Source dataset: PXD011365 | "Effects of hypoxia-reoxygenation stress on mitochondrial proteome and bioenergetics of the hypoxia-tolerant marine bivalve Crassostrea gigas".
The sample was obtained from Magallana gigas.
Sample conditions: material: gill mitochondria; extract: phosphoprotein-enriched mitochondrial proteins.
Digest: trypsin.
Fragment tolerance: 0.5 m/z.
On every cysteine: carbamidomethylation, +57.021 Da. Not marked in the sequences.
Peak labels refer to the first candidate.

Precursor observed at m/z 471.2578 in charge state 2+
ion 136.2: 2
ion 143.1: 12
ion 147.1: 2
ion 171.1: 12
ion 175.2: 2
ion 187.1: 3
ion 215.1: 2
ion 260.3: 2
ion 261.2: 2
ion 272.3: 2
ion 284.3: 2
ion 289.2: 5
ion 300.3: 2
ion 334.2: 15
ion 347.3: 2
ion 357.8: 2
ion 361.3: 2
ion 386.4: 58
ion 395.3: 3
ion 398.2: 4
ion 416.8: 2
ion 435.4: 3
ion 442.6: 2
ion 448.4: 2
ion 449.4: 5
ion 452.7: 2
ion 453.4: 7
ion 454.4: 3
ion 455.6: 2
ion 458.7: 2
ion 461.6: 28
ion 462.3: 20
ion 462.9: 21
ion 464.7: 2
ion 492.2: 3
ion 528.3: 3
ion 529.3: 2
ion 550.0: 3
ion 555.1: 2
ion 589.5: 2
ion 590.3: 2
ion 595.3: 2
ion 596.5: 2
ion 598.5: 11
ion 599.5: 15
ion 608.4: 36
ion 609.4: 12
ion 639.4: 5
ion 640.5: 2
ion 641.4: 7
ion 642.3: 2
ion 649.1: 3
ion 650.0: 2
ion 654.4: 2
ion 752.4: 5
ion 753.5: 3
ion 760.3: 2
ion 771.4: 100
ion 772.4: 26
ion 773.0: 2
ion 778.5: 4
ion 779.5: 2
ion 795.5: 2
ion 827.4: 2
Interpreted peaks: y(1) at 147.1, y(2) at 260.3, y(5) at 608.4, y(6) at 771.4, y(6) 2+ at 386.4, b(2) at 171.1, b(3) at 334.2, b(5) at 595.3, b(7)-NH3 at 778.5, a(2) at 143.1, parent-H2O 2+ at 462.3, y(5) 13C at 609.4, y(6) 13C at 772.4, b(7)-NH3 13C at 779.5
Top candidate: GLYFNSLK [0.99]
Elemental formula: C45H68N10O12; Mass error: -0.8 ppm; Explained intensity: 60%; Backbone bonds with an ion: 5 of 7; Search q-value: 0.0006; Observed mass: 940.501 Da; Order taken from the database: G1-L2, F4-N5